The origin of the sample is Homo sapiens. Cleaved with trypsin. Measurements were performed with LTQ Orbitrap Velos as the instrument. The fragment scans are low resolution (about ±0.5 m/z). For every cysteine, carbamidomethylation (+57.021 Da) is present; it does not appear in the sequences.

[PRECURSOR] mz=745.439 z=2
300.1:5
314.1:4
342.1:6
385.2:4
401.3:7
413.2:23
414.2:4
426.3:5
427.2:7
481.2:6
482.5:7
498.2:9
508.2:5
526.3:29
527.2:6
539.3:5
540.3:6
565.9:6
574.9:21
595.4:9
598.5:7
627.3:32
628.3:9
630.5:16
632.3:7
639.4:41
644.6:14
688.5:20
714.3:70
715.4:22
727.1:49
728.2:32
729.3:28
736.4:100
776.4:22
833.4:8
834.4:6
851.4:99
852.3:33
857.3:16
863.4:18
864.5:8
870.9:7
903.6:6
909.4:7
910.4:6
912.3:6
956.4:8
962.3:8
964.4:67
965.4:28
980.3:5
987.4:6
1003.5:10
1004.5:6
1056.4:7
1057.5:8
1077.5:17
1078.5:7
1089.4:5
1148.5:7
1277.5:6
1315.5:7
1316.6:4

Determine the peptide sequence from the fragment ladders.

The precursor, m/z 745.439 with charge state 2+, has neutral mass 1488.863 Da.

Reading the y ions from the C-terminus, with water plus a proton (19.018) as the start:
y? 401.3: +382.3 = an open gap
y? 627.3: +226.0 = maybe E + P, or L/I + L/I; order not shown
y? 714.3: +87.0 = S
y? 851.4: +137.1 = H
y? 964.4: +113.0 = L/I
y? 1077.5: +113.1 = L/I
y? 1277.5: +200.0 = maybe A + E, or L/I + S, or T + V; order not shown
The gap from the last y ion to the whole peptide (MH+) is 212.4, which corresponds to maybe D + P, or L/I + V; order not shown

b ladder from the N-terminus, baseline proton = 1.007:
b? 342.1: +341.1 = an open gap
b? 413.2: +71.1 = A
b? 526.3: +113.1 = L/I
b? 776.4: +250.1 = maybe H + L/I, or S + Y; order not shown
b? 863.4: +87.0 = S
b? 1089.4: +226.0 = maybe E + P, or L/I + L/I; order not shown
b? 1315.5: +226.1 = maybe E + P, or L/I + L/I; order not shown
From: last b ion; to: whole peptide (MH+ - H2O); difference: 156.4 = R

Joining the ladders at b 342.1 and y 1277.5: 128.7 = E

Putting the steps together: [gap 212.4]EALLHS[gap 226.0][gap 226.1]R. This is not a full sequence. L is written for L/I.

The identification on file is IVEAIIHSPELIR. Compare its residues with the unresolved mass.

IV weighs 212.152, for the gap of 212.4.
PE weighs 226.095, for the gap of 226.0.
LI weighs 226.168, for the gap of 226.1.
Total: 1488.866 Da calculated, 1488.863 Da from the precursor.

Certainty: 0.99
Assignments: 314.1 is a3, 342.1 is b3, 385.2 is a4, 401.3 is y3, 413.2 is b4, 414.2 is b4 isotope, 426.3 is y7++, 498.2 is a5, 508.2 is b5-H2O, 526.3 is b5, 527.2 is b5 isotope, 539.3 is y9++, 574.9 is y10++, 627.3 is y5, 628.3 is y5 isotope, 630.5 is y11-H2O++, 639.4 is b6 or y11++, 714.3 is y6, 715.4 is y6 isotope, 736.4 is precursor-H2O++, 776.4 is b7, 833.4 is y7-H2O, 851.4 is y7, 852.3 is y7 isotope, 863.4 is b8, 864.5 is b8 isotope, 964.4 is y8, 965.4 is y8 isotope, 1077.5 is y9, 1078.5 is y9 isotope, 1089.4 is b10, 1277.5 is y11, 1315.5 is b12, 1316.6 is b12 isotope